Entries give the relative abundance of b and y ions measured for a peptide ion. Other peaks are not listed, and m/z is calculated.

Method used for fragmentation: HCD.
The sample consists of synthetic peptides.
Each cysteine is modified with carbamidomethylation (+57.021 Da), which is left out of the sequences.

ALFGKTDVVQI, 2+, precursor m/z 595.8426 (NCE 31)
132.102(0.183) "y1"
185.128(0.355) "b2"
260.160(0.365) "y2"
332.197(0.047) "b3"
359.229(0.037) "y3"
389.218(0.042) "b4"
416.732(0.033) "b8++"
517.313(0.091) "b5"
618.361(0.081) "b6"
733.388(0.373) "b7"
802.467(0.027) "y7"
832.456(1.000) "b8"
859.488(0.133) "y8"
931.525(0.579) "b9"
1006.557(0.271) "y9"
1059.583(0.061) "b10"

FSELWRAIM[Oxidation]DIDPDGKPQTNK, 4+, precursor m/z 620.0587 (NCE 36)
147.113(0.128) "y1"
235.108(0.203) "b2"
261.156(0.101) "y2"
294.161(0.033) "y5++"
358.208(0.014) "y6++"
362.203(0.160) "y3"
364.150(0.089) "b3"
386.719(0.098) "y7++"
410.211(0.014) "b6++"
444.233(0.046) "y8++"
477.234(0.043) "b4"
490.262(0.040) "y4"
492.759(0.609) "y9++"
550.273(0.076) "y10++"
587.315(1.000) "y5"
705.362(0.024) "y18+++"
715.410(0.059) "y6"
772.431(0.273) "y7"
819.415(0.041) "b6"
887.458(0.172) "y8"
890.452(0.053) "b7"
907.957(0.013) "y16++"
984.511(0.482) "y9"
1003.536(0.063) "b8"
1099.538(0.109) "y10"
1165.576(0.022) "y20++"
1265.598(0.029) "b10"

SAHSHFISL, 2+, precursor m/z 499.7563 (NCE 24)
110.071(0.014) "Imm-H"
132.102(0.115) "y1"
159.076(0.032) "b2"
219.134(1.000) "y2"
260.617(0.005) "b5++"
296.135(0.067) "b3"
332.218(0.076) "y3"
334.151(0.366) "b6++"
383.167(0.021) "b4"
390.693(0.780) "b7++"
420.722(0.341) "y7++"
434.209(0.993) "b8++"
456.240(0.025) "y8++"
479.286(0.025) "y4"
520.226(0.149) "b5"
616.345(0.015) "y5"
667.295(0.585) "b6"
703.377(0.074) "y6"
780.379(0.907) "b7"
840.436(0.060) "y7"
867.411(0.101) "b8"

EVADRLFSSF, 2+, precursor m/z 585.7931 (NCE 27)
166.086(0.719) "y1"
229.118(0.177) "b2"
253.118(0.624) "y2"
286.145(0.016) "b5++"
300.155(0.014) "b3"
340.150(0.176) "y3"
416.222(0.011) "b7++"
459.738(0.011) "b8++"
471.738(0.020) "y8++"
487.219(0.046) "y4"
503.254(0.021) "b9++"
571.283(0.044) "b5"
684.367(0.101) "b6"
756.404(0.054) "y6"
831.436(0.319) "b7"
871.431(0.190) "y7"
918.468(0.282) "b8"
942.468(1.000) "y8"
1005.500(0.187) "b9"
1041.536(0.028) "y9"

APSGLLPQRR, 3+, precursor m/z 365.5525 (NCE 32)
169.097(0.041) "b2"
175.119(0.151) "y1"
256.129(0.002) "b3"
278.669(0.109) "y4++"
331.220(0.006) "y2"
335.211(0.060) "y5++"
391.753(0.030) "y6++"
420.264(0.219) "y7++"
459.279(0.010) "y3"
463.780(1.000) "y8++"
512.307(0.101) "y9++"
556.331(0.121) "y4"
669.415(0.017) "y5"
782.500(0.002) "y6"
839.521(0.004) "y7"
926.553(0.007) "y8"

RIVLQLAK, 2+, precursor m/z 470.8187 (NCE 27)
147.113(0.700) "y1"
218.150(0.583) "y2"
241.676(0.023) "b4++"
270.192(0.017) "b2"
305.705(0.414) "b5++"
331.234(0.181) "y3"
362.247(0.199) "b6++"
369.261(0.095) "b3"
397.766(0.041) "b7++"
459.293(0.048) "y4"
482.345(0.244) "b4"
572.377(0.043) "y5"
610.404(1.000) "b5"
671.445(0.042) "y6"
723.488(0.841) "b6"
784.529(0.059) "y7"
794.525(0.994) "b7"

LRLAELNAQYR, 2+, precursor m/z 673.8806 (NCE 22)
175.119(0.711) "y1"
270.192(0.631) "b2"
338.182(0.128) "y2"
537.278(0.150) "y4"
583.356(0.871) "b5"
586.825(0.137) "b10++"
651.321(0.899) "y5"
696.440(0.195) "b6"
764.405(1.000) "y6"
810.483(0.166) "b7"
893.448(0.313) "y7"
964.485(0.249) "y8"
1009.579(0.296) "b9"
1077.569(0.741) "y9"
1172.642(0.499) "b10"

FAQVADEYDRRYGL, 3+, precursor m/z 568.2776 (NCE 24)
132.102(0.004) "y1"
189.123(0.002) "y2"
219.113(0.275) "b2"
332.698(0.028) "y5++"
347.171(0.163) "b3"
390.212(0.003) "y6++"
446.240(0.032) "b4"
471.743(0.022) "y7++"
517.277(0.005) "b5"
536.265(0.085) "y8++"
593.778(0.103) "y9++"
629.297(0.543) "y10++"
632.304(0.003) "b6"
664.389(0.023) "y5"
678.831(0.677) "y11++"
742.860(1.000) "y12++"
761.346(0.030) "b7"
778.379(0.416) "y13++"

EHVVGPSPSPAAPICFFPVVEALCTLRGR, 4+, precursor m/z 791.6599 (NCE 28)
130.085(0.019) "y3+++"
175.119(0.071) "y1"
233.126(0.011) "b4++"
267.109(0.088) "b2"
366.177(0.121) "b3"
445.722(0.030) "b9++"
465.246(0.109) "b4"
494.248(0.053) "b10++"
522.267(0.070) "b5"
529.767(0.075) "b11++"
565.285(0.055) "b12++"
608.980(0.034) "y15+++"
613.812(0.032) "b13++"
646.674(0.022) "y16+++"
679.025(0.343) "y17+++"
685.882(0.266) "y12++"
702.704(0.105) "y18+++"
706.352(0.165) "b7"
726.383(0.023) "y19+++"
758.734(0.112) "y20+++"
759.417(0.218) "y13++"
762.404(0.026) "y6"
803.405(0.022) "b8"
832.951(0.206) "y14++"
890.437(0.224) "b9"
897.438(0.031) "b17++"
900.465(0.028) "y25+++"
912.966(0.530) "y15++"
933.488(0.066) "y26+++"
946.525(0.032) "y8"
969.508(0.149) "y16++"
995.498(0.031) "b19++"
1018.034(1.000) "y17++"
1053.553(0.175) "y18++"
1058.526(0.079) "b11"
1089.072(0.064) "y19++"
1109.554(0.025) "b21++"
1129.564(0.178) "b12"
1137.598(0.126) "y20++"

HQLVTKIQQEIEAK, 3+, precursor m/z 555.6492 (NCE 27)
147.113(0.213) "y1"
218.150(0.757) "y2"
266.125(0.560) "b2"
347.193(0.066) "y3"
379.209(0.108) "b3"
410.756(0.086) "b7++"
423.222(0.023) "y7++"
460.277(0.087) "y4"
474.785(0.047) "b8++"
478.277(0.207) "b4"
479.764(0.025) "y8++"
538.814(0.025) "b9++"
543.811(0.063) "y9++"
579.325(0.155) "b5"
589.319(0.098) "y5"
594.335(0.222) "y10++"
603.336(0.167) "b10++"
643.869(0.203) "y11++"
659.878(0.138) "b11++"
700.411(1.000) "y12++"
707.420(0.127) "b6"
717.378(0.216) "y6"
724.399(0.501) "b12++"
759.917(0.112) "b13++"
764.441(0.568) "y13++"
820.504(0.020) "b7"
845.436(0.228) "y7"
948.562(0.016) "b8"
958.520(0.192) "y8"
1086.615(0.021) "y9"
1187.663(0.025) "y10"